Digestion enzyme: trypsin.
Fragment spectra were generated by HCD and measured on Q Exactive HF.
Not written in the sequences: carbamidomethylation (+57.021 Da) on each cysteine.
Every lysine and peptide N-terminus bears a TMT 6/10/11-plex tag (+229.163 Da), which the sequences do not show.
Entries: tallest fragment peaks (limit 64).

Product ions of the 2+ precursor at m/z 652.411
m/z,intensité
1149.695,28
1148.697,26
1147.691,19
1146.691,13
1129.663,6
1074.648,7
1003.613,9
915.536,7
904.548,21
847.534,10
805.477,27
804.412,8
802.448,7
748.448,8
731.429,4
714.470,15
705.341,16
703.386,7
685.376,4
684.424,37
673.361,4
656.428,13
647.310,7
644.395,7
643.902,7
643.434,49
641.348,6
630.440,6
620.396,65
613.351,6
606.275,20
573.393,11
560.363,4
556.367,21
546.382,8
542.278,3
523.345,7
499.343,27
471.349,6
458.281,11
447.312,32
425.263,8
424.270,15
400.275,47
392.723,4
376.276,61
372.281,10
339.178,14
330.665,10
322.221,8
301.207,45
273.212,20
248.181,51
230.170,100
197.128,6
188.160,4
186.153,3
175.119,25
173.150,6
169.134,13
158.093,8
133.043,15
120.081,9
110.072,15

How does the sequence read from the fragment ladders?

Taking the precursor at m/z 652.411 with its charge of 2+, we get a neutral mass of 1302.807 Da.

y series, C-terminal end first, starting from the mass of water plus a proton (19.018):
y1 376.276: +357.258 = K(+229.16)
y2 523.345: +147.069 = F
y3 620.396: +97.051 = P
y5 805.477: +185.081 = a gap that could be A + N, or G + Q
y6 904.548: +99.071 = V
y7 1003.613: +99.065 = V
Mass difference, last y ion to MH+: 300.20 = A with the terminal +229.16

b ladder from the N-terminus, baseline proton = 1.007:
b1 301.207: +300.200 = A with the terminal +229.16
b2 400.275: +99.068 = V
b3 499.343: +99.068 = V
b4 556.367: +57.024 = G
b5 684.424: +128.057 = Q
Last b -> MH+ - H2O (whole peptide): 601.38 = an unread stretch

The matched sequence, AVVGQPFK, has a theoretical mass of 1302.807 Da.

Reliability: 99%
Labelled peaks:
ion	m/z
cleaved tag	230.170
y3	620.396
y1	376.276
b2	400.275
b1	301.207
b5	684.424
y5	805.477
b3	499.343
y6	904.548
b4	556.367
a1	273.212
a5	656.428
a2	372.281
y7	1003.613
F immonium	120.081
prec-NH3++	643.902
y2	523.345
a3	471.349
y4-NH3	731.429